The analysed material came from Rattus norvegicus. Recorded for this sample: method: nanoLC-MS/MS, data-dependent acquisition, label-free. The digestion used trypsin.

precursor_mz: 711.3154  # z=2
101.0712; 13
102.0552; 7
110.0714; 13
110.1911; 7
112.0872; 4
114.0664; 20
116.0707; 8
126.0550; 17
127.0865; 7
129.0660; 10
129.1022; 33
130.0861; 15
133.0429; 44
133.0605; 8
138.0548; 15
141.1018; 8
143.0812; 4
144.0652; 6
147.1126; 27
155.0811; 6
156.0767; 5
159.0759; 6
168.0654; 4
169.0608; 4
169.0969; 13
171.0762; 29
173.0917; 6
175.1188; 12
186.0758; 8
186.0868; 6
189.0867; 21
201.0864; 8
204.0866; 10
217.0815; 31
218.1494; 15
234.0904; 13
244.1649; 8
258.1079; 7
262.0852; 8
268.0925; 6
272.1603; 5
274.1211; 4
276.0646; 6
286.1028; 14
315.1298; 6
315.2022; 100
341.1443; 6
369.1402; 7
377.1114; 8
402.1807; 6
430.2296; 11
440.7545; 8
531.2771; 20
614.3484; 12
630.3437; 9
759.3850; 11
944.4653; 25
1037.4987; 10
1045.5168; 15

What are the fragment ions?
  147.1126 y1
  218.1494 y2
  315.2022 y3
  430.2296 y4
  531.2771 y5
  630.3437 y6
  759.3850 y7
  944.4653 y9
  1045.5168 y10
  217.0815 b2
  377.1114 b3
  129.1022 y1-H2O
  130.0861 y1-NH3
  189.0867 a2
  315.1298 int. GQE
  101.0712 imm(Q)
  102.0552 imm(E)
  133.0429 imm(C(cam))

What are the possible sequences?
* TDC(+57.02)TGQEVTDPAK, 0.99

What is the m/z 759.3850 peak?
Identity of m/z 759.3850: y7 - the last 7 residues (EVTDPAK), charge 1+.

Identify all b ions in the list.
b2 and b3.